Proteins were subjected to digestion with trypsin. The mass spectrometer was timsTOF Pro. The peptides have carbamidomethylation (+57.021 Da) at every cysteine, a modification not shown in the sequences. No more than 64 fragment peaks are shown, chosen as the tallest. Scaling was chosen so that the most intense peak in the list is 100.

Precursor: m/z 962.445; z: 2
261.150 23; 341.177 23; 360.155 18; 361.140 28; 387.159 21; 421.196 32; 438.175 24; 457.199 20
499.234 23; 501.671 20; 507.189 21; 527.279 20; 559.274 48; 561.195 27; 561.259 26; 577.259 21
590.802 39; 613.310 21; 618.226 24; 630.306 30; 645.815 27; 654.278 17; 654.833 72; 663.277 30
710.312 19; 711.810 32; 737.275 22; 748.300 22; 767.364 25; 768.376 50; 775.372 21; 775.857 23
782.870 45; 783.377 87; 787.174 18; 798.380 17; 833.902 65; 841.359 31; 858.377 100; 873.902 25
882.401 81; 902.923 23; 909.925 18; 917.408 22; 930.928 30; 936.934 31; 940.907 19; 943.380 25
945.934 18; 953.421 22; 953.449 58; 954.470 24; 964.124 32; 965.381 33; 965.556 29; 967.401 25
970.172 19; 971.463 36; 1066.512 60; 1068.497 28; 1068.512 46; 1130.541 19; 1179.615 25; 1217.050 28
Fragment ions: 858.377 b7, 882.401 y8, 1066.512 y10, 953.449 y9, 559.274 y5, 782.870 y14 2+, 971.463 b8, 841.359 b7-NH3, 630.306 y6, 645.815 y12-NH3 2+, 767.364 y7, 1179.615 y11, 261.150 y2, 341.177 y3-NH3, 499.234 int(PCQL), 457.199 b4, 360.155 b3
Likeliest peptide: (-17.03)-QFTPCQLLADHANSPNK (0.90)
Matched intensity: 34%; Bonds covered: 10 of 16; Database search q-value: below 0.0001; Neutral mass: 1922.875 Da; Order taken from the database: Q1-T3, C5-Q6, N13-P15, N16-K17